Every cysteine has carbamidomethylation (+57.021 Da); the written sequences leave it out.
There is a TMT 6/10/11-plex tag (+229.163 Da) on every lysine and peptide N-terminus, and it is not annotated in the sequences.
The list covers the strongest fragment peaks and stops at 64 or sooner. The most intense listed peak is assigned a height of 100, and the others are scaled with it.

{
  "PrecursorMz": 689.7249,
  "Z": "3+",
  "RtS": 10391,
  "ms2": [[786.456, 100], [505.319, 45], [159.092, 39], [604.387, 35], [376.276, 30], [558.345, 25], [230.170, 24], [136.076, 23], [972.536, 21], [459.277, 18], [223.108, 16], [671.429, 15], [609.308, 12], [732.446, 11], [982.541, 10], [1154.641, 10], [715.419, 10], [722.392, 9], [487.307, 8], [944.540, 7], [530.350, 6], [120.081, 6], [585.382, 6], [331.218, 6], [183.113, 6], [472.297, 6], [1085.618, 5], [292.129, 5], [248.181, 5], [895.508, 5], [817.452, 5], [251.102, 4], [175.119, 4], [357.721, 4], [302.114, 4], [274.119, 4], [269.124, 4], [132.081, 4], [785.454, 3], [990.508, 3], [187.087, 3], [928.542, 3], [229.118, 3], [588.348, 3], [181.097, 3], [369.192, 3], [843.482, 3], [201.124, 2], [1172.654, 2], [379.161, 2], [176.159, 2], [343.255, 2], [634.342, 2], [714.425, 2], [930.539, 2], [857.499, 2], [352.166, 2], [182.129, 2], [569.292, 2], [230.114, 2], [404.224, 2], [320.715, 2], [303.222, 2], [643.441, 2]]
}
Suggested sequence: TQVLDWISYQVEK
Certainty: 99%
Modifications: only the fixed ones
Molecular formula: C90[13C]8H153N19[15N]2O27
Calculated monoisotopic mass: 2066.1454 Da
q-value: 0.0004
Source protein: ETS-related transcription factor Elf-3 (ELF3, P78545)
Measured neutral mass: 2066.153 Da
Order taken from the database: none
Fragment annotation: 136.076 Imm-Y | 159.092 Imm-W | 183.113 IS-H2O internal | 201.124 IS internal | 223.108 SY-CO internal | 229.118 LD internal | 230.170 cleaved tag | 251.102 SY internal | 274.119 DW-CO internal | 292.129 YQ internal | 302.114 DW internal | 303.222 a1 | 331.218 b1 | 357.721 y4-H2O++ | 376.276 y1 | 379.161 SYQ internal | 459.277 b2 | 487.307 y2-H2O | 505.319 y2 | 530.350 a3 | 558.345 b3 | 604.387 y3 | 671.429 b4 | 715.419 y4-NH3 | 732.446 y4 | 786.456 b5 | 895.508 y5 | 944.540 a6 | 972.536 b6 | 982.541 y6 | 1085.618 b7 | 1154.641 b8-H2O | 1172.654 b8
Apparently also in the isolation window: TYDLPGNFLTQALTQR (3+, m/z 689.71): 175.119 y1 | 404.224 y3 | 588.348 y5 | 609.308 b3 | 722.392 b4 | 817.452 y7 | 930.539 y8 | 990.508 b7

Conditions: The origin of the sample is Homo sapiens. Sample conditions: material: lung tissue; clinical group: never-smoker lung adenocarcinoma without EGFR or ALK alteration; extract: tryptic peptides, high-pH reversed-phase fraction, global proteome; fraction: 18. Digestion enzyme: trypsin. Peptides were fragmented with HCD and the spectra were recorded on Q Exactive.